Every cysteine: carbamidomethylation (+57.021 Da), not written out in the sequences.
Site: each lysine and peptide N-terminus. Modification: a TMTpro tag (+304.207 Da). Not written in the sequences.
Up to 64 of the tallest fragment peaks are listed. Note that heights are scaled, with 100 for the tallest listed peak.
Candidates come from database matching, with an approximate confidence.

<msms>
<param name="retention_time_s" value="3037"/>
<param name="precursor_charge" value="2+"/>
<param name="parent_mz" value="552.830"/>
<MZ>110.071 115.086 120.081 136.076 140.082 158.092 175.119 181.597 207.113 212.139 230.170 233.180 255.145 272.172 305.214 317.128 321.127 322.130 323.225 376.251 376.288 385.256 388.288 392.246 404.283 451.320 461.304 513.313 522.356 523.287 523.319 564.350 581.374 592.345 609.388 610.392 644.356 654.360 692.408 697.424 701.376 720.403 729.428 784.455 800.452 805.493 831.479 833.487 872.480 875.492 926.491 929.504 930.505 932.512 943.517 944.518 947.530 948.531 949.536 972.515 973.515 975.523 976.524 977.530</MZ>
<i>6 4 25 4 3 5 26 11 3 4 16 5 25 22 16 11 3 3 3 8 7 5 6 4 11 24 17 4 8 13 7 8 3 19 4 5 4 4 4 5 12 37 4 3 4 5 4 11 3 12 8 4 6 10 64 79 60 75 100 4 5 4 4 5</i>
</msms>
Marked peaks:
| m/z | ion |
|---|---|
| 175.12 | y(1) +R |
| 272.17 | y(2) +P |
| 385.26 | y(3) +I |
| 513.31 | y(4) +Q |
| 644.36 | y(5) +M |
| 701.38 | y(6) +G |
| 404.28 | b(1) +V |
| 461.30 | b(2) +G |
| 592.35 | b(3) +M |
| 720.40 | b(4) +Q |
| 833.49 | b(5) +I |
| 158.09 | y(1)-NH3 |
| 255.15 | y(2)-NH3 |
| 376.29 | a(1) |
| 564.35 | a(3) |
| 692.41 | a(4) |
| 805.49 | a(5) |
| 317.13 | int GMQ |
| 305.21 | cleaved tag |
Putative peptide: VGMQIPR
Reliability: 99%
Bond coverage: 6 of 6
From protein: NADH-ubiquinone oxidoreductase 75 kDa subunit, mitochondrial (Ndufs1, Q91VD9)
Organism: Mus musculus
Observed mass: 1103.645 Da

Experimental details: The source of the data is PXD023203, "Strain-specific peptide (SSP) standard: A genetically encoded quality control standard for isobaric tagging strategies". Taxon: Mus musculus. Recorded for this sample: material: liver; mixed channels: liver from 8 mouse strains (129S1/SvImJ, A/J, C57BL/6J, CAST/EiJ, NOD/ShiLtJ, NZO/HlLtJ, PWK/PhJ, WSB/EiJ). The protease used was trypsin. Mass spectrometer Orbitrap Eclipse, fragmentation HCD.